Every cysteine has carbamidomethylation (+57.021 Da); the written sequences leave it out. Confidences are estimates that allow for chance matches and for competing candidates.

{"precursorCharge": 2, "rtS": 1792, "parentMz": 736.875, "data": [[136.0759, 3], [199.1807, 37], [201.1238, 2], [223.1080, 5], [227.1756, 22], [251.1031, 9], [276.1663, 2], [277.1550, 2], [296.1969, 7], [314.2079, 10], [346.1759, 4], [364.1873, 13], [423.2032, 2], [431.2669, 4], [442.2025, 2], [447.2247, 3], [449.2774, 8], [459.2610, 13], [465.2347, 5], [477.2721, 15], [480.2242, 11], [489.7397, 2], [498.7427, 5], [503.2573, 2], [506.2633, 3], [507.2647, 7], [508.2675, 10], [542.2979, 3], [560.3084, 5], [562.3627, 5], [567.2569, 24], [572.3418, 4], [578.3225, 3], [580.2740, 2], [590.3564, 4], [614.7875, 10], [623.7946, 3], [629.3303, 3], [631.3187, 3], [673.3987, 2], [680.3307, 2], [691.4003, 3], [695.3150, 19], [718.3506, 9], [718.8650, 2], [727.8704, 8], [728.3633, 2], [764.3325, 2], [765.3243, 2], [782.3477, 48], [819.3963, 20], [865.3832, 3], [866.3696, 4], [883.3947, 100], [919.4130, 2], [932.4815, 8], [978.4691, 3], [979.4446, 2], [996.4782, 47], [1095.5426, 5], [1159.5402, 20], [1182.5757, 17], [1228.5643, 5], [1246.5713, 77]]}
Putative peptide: LISYLTSQSGM(ox)TR
Confidence: very strong, 99%
Chemical formula: C62H105N17O22S
Matched intensity: 93%
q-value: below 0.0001
Protein match: Multiple sugar-binding protein (msmE, A0A0D8FU92)
Position in protein: 291-303
Observed mass: 1471.735 Da
Residues the ladder does not order: T12-R13
Assignments:
m/z 136.0759: Y immonium
m/z 199.1807: a(2)
m/z 201.1238: int IS
m/z 223.1080: int SY-CO
m/z 227.1756: b(2)
m/z 251.1031: int SY
m/z 276.1663: y(2)
m/z 277.1550: int YL
m/z 296.1969: b(3)-H2O
m/z 314.2079: b(3)
m/z 346.1759: int ISY-H2O
m/z 364.1873: int ISY
m/z 423.2032: y(3)
m/z 442.2025: y(8)++
m/z 449.2774: a(4)
m/z 459.2610: b(4)-H2O
m/z 465.2347: int SYLT
m/z 477.2721: b(4)
m/z 480.2242: y(4)
m/z 489.7397: y(9)-H2O++
m/z 498.7427: y(9)++
m/z 503.2573: y(5)-CH4SO
m/z 562.3627: a(5)
m/z 567.2569: y(5)
m/z 572.3418: b(5)-H2O
m/z 580.2740: y(10)++
m/z 590.3564: b(5)
m/z 614.7875: y(11)-H2O++
m/z 623.7946: y(11)++
m/z 631.3187: y(6)-CH4SO
m/z 673.3987: b(6)-H2O
m/z 680.3307: y(12)++
m/z 691.4003: b(6)
m/z 695.3150: y(6)
m/z 718.3506: y(7)-CH4SO
m/z 727.8704: prec-H2O++
m/z 728.3633: prec-NH3++
m/z 764.3325: y(7)-H2O
m/z 765.3243: y(7)-NH3
m/z 782.3477: y(7)
m/z 819.3963: y(8)-CH4SO
m/z 865.3832: y(8)-H2O
m/z 866.3696: y(8)-NH3
m/z 883.3947: y(8)
m/z 932.4815: y(9)-CH4SO
m/z 978.4691: y(9)-H2O
m/z 979.4446: y(9)-NH3
m/z 996.4782: y(9)
m/z 1095.5426: y(10)-CH4SO
m/z 1159.5402: y(10)
m/z 1182.5757: y(11)-CH4SO
m/z 1228.5643: y(11)-H2O
m/z 1246.5713: y(11)

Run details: Species of origin: Ferrimicrobium acidiphilum DSM 19497. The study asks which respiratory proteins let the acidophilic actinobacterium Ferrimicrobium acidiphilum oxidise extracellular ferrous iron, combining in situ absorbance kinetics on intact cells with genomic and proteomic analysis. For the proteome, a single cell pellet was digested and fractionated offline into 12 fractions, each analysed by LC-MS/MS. Sample details: strain: DSM 19497; material: cells. The proteins had been digested by trypsin. Measured on Orbitrap Fusion (HCD).